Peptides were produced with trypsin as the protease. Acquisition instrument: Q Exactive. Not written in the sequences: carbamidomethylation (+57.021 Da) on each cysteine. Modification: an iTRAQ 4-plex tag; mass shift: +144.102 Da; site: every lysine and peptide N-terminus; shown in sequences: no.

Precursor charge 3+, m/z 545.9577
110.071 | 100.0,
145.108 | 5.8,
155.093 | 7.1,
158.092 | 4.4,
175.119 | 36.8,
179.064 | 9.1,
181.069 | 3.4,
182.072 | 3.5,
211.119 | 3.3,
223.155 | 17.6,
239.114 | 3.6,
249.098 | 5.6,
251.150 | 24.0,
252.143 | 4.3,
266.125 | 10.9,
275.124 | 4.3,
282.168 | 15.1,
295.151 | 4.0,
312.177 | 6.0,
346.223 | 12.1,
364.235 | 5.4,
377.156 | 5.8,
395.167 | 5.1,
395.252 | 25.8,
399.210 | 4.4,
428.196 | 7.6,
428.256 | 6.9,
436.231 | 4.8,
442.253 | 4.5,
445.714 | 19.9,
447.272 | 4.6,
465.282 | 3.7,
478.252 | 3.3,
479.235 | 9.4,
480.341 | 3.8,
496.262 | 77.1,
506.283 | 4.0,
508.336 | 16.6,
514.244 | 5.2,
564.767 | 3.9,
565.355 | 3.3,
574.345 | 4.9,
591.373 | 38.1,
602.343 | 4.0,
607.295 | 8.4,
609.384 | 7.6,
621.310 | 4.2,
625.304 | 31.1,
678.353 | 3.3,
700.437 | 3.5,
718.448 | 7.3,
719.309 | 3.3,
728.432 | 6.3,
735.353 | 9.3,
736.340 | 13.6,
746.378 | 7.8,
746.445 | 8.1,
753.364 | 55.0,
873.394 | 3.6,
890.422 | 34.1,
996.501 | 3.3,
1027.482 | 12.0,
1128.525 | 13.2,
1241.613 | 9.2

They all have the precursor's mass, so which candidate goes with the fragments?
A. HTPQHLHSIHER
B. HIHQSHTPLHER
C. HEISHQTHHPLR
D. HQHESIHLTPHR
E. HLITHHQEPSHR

Candidate E: HLITHHQEPSHR. The counts of b and y ions that match are 2 for A, 5 for B, 2 for C, 3 for D and 21 for E.

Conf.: almost certain
Identified fragments: 175.119 y1, 312.177 y2, 399.210 y3, 496.262 y4, 625.304 y5, 753.364 y6, 890.422 y7, 445.714 y7++, 1027.482 y8, 514.244 y8++, 1128.525 y9, 564.767 y9++, 1241.613 y10, 621.310 y10++, 282.168 b1, 395.252 b2, 508.336 b3, 609.384 b4, 746.445 b5, 442.253 b6++, 506.283 b7++, 158.092 y1-NH3, 295.151 y2-NH3, 478.252 y4-H2O, 479.235 y4-NH3, 607.295 y5-H2O, 735.353 y6-H2O, 736.340 y6-NH3, 873.394 y7-NH3, 591.373 b4-H2O, 728.432 b5-H2O, 480.341 a3, 718.448 a5, 211.119 TH-CO internal, 239.114 TH internal, 266.125 HQ internal, 275.124 HH internal, 377.156 HQE-H2O internal, 395.167 HQE internal, 465.282 LITH internal, 110.071 imm. H, 145.108 whole tag